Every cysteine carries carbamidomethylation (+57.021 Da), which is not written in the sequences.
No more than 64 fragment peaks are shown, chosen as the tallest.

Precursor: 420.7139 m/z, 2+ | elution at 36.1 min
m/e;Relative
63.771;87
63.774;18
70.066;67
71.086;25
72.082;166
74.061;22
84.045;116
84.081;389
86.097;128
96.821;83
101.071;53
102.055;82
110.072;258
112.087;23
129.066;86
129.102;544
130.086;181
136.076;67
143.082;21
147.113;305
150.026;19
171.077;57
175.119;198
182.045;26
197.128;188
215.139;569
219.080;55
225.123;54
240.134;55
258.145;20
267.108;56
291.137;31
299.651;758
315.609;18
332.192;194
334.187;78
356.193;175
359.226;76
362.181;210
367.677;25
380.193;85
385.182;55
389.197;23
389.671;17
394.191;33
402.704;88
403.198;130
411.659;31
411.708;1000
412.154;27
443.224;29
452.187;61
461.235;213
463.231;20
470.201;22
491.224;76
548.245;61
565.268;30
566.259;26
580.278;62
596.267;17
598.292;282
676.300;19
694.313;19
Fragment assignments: 411.708 [precursor-H2O++]; 299.651 [y5++]; 215.139 [a2+]; 129.102 [y1-H2O+]; 84.081 [Imm-K-NH3]; 147.113 [y1+]; 598.292 [y5+]; 110.072 [Imm-H]; 461.235 [y4+]; 362.181 [b3-H2O+]; 332.192 [y3+]; 130.086 [y1-NH3+]; 356.193 [y6++]; 86.097 [Imm-L/I]; 84.045 [Imm-E-H2O]; 380.193 [b3+]; 102.055 [a1+]; 491.224 [b4-H2O+]; 580.278 [y5-H2O+]; 452.187 [int(HEGQ)]; 548.245 [b5-H2O+]; 267.108 [int(HE)]; 225.123 [b2-H2O+]; 101.071 [Imm-Q]; 291.137 [y5-NH3++]; 443.224 [y4-H2O+]; 566.259 [b5+]; 258.145 [y2-NH3+]; 676.300 [b6-H2O+]; 694.313 [b6+]
Possible identities: {"EIHEGQK": 0.99}
PTMs: none
Elemental formula: C35H57N11O13
Error: -0.6 ppm
Intensity explained: 76%
Bond coverage: 6 of 6
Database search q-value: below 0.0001
Residues whose order the peaks leave open: none

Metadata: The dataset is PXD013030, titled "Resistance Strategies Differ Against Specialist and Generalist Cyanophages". Sample conditions: organism: Synechococcus; treatment: cyanophage infection. enzyme=trypsin. Setup: Q Exactive, HCD.